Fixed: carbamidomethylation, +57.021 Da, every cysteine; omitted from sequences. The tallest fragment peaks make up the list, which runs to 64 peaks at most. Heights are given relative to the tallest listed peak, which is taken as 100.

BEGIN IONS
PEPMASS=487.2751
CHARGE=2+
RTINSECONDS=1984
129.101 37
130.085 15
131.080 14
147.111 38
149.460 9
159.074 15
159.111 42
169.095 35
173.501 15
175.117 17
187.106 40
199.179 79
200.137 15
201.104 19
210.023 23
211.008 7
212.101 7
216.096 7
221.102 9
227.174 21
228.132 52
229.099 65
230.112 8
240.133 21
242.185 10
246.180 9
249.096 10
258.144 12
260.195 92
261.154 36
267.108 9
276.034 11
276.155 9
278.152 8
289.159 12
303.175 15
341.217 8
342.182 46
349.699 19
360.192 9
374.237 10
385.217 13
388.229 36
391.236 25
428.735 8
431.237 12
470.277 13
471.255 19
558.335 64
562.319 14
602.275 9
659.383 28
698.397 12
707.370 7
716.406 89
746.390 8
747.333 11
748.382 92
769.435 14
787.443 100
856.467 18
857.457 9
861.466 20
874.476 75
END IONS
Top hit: VSAGTAVVNR, probability 0.99
Chemical formula: C40H72N14O14; Theoretical neutral mass: 972.5352 Da; Precursor error: +0.4 ppm; Share of listed intensity explained: 45%; Protein's organism: Mus musculus; Stretches of unproven order: A6-V7
Fragment annotation: 175.117 y1 | 289.159 y2 | 388.229 y3 | 558.335 y5 | 659.383 y6 | 716.406 y7 | 787.443 y8 | 874.476 y9 | 187.106 b2 | 258.144 b3 | 470.277 y4-NH3 | 698.397 y7-H2O | 349.699 y7-H2O++ | 769.435 y8-H2O | 385.217 y8-H2O++ | 856.467 y9-H2O | 857.457 y9-NH3 | 428.735 y9-H2O++ | 169.095 b2-H2O | 240.133 b3-H2O | 159.111 a2 | 131.080 internal-SA-CO | 159.074 internal-SA | 212.101 internal-AGT-H2O | 216.096 internal-SAG | 230.112 internal-AGT

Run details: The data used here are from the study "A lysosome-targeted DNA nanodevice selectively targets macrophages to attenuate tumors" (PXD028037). The sample was sourced from Mus musculus. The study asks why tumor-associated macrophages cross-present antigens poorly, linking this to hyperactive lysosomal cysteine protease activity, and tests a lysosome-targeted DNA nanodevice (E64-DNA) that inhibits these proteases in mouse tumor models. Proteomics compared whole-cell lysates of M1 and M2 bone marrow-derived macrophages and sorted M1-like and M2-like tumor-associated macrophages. Cells lysed in 4% sodium deoxycholate, reduced with DTT, alkylated with iodoacetamide, trypsin digested overnight, SDC removed by TFA precipitation, desalted on Oasis HLB µElution plate; LC-MS/MS on Orbitrap Fusion Lumos. Digestion of the proteins employed trypsin. Instrument used: Orbitrap Fusion Lumos. Fragmentation used: HCD.